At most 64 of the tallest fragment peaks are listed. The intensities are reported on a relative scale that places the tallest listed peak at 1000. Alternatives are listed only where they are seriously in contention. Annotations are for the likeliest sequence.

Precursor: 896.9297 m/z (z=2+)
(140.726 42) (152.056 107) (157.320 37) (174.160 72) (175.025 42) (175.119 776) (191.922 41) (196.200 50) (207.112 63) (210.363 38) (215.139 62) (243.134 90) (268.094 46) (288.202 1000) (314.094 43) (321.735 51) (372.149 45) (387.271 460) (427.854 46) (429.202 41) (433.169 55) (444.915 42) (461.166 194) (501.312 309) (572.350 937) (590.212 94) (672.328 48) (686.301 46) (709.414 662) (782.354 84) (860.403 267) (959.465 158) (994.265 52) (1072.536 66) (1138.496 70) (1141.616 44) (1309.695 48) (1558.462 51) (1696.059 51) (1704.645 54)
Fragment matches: 175.119 is y_1, 288.202 is y_2, 387.271 is y_3, 501.312 is y_4, 572.350 is y_5, 709.414 is y_6, 860.403 is y_7, 959.465 is y_8, 314.094 is b_3-18, 461.166 is b_4-18, 590.212 is b_5-18, 215.139 is int EL-28, 243.134 is int EL
Best hit: EDSFELIVC(triox)HANVIR
Probability correct: 90%
Modifications: trioxidation on C9 | Molecular formula: C76H121N21O27S | Calculated monoisotopic mass: 1791.8461 Da | Explained intensity: 78% | Backbone bonds with an ion: 8 of 14 | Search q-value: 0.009 | Protein match: Serine/threonine-protein phosphatase Pgam5, mitochondrial (pgam-5, Q09422) | Protein's organism: Caenorhabditis elegans | Observed mass: 1791.845 Da | Order taken from the database: E1-I7

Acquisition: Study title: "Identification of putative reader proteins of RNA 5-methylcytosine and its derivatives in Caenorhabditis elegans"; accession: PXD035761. Derived from Caenorhabditis elegans. Recorded for this sample: material: whole worm lysate, RNA bait pulldown; time: gravid adult; medium: NGM plates with E. coli HB101. The sample was digested using trypsin. Run on Q Exactive. Processing: isotope clusters collapsed and converted to charge 1; other peaks left as measured.